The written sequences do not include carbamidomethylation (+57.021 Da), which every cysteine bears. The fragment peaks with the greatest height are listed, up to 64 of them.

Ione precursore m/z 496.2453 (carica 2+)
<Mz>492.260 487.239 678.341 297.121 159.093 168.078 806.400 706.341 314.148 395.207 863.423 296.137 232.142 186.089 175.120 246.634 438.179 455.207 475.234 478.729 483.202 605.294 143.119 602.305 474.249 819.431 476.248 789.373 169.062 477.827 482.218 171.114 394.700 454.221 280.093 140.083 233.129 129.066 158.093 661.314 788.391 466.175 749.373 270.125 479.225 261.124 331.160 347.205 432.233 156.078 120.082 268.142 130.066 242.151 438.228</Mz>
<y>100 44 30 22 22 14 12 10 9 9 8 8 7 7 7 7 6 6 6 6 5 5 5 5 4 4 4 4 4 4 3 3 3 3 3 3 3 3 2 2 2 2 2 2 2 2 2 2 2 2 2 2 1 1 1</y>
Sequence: QGQWPYGR
Conf.: 0.99
Calculated mass: 990.4672 Da
Error: +9.0 ppm
Intensity explained: 79%
Protein's organism: Homo sapiens
Observed mass: 990.476 Da
Order not shown by the fragments: none
Peaks accounted for: a(2) (158.093), W immonium (159.093), b(2)-H2O (168.078), b(2)-NH3 (169.062), y(1) (175.120), b(2) (186.089), y(2) (232.142), internal-PY-CO (233.129), y(4)²⁺ (246.634), internal-PY (261.124), b(3)-H2O (296.137), b(3)-NH3 (297.121), b(3) (314.148), y(5)-NH3²⁺ (331.160), y(3) (395.207), y(4)-H2O (474.249), y(4)-NH3 (475.234), b(4)-H2O (482.218), b(4)-NH3 (483.202), p-H2O²⁺ (487.239), y(4) (492.260), y(5)-NH3 (661.314), y(5) (678.341), y(6)-NH3 (789.373), y(6) (806.400), y(7) (863.423)

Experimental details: Sample from Homo sapiens. The data were collected using HCD fragmentation.